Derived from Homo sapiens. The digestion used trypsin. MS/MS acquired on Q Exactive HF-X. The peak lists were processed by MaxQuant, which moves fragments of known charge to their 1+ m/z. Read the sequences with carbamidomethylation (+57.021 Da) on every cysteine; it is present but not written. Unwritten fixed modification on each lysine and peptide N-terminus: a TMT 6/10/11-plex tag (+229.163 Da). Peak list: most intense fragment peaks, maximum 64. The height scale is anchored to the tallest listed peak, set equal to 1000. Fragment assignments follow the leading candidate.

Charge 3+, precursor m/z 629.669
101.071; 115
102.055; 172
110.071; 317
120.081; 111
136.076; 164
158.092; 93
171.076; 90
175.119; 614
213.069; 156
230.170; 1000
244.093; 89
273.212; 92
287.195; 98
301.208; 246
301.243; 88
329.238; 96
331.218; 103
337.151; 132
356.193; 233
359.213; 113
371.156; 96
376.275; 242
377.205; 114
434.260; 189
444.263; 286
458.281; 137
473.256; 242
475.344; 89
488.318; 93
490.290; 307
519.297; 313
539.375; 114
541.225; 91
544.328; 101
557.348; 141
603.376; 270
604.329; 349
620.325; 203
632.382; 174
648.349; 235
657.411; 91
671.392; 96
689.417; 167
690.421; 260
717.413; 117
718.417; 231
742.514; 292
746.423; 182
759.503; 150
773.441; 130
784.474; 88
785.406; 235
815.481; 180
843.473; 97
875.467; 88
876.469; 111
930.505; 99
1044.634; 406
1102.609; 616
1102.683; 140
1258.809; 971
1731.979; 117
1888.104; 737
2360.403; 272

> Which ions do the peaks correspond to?
- 175.119: y1
- 488.318: y4
- 648.349: y5
- 785.406: y6
- 331.218: b1
- 519.297: b3
- 632.382: b4
- 746.423: b5
- 875.467: b6
- 620.325: b9^2
- 158.092: y1-NH3
- 102.055: immonium E
- 110.071: immonium H
- 230.170: tag ion

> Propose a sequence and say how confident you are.
- TSTINELNHCLSLR (prob. 0.99)